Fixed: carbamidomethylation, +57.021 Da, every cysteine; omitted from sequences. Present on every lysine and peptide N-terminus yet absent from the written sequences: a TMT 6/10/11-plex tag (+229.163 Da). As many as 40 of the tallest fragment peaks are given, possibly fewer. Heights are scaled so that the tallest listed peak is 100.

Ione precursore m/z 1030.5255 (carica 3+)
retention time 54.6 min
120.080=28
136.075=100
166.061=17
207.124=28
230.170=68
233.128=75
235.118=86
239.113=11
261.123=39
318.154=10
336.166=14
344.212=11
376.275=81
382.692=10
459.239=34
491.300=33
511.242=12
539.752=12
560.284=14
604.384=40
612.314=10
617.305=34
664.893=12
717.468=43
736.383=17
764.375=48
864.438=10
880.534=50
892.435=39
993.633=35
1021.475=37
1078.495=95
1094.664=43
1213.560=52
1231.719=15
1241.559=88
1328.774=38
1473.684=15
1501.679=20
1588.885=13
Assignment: NDTGFQEGYPYPYPHTLYLLDK
Reliability: 0.99
Elemental formula: C140[13C]8H211N29[15N]2O41
Error: -1.3 ppm
Explained intensity: 94%
Bonds covered: 18 of 21
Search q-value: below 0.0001
Protein match: Large ribosomal subunit protein mL37 (MRPL37, Q9BZE1)
Location: 275-296
Species: Homo sapiens
Precursor neutral mass: 3088.555 Da
Order not shown by the fragments: P10-Y11, P12-Y13, T16-L17
Assignments: imm. Y 136.075, b8 1078.495, b9 1241.559, internal-PH 235.118, y1 376.275, internal-YP-CO 233.128, cleaved tag 230.170, a9 1213.560, y5 880.534, b5 764.375, y4 717.468, y7 1094.664, y3 604.384, internal-YP 261.123, b6 892.435, y9 1328.774, b7 1021.475, b2 459.239, b4 617.305, y2 491.300, internal-PH-CO 207.124, imm. F 120.080, b11 1501.679, a5 736.383, y8 1231.719, a11 1473.684, internal-PHT 336.166, b3 560.284, y11 1588.885, y9++ 664.893, b1 344.212, internal-HT 239.113, a6 864.438, internal-PHTLY 612.314, internal-PHT-H2O 318.154

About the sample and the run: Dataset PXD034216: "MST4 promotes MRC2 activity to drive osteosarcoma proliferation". Species: Homo sapiens. The sample: strain: SaOS-2; material: osteosarcoma cells; tmt mix: MST4 overexpression and empty vector control, three replicates each. Enzyme used for proteolysis: trypsin. Instrument: Orbitrap Fusion, HCD.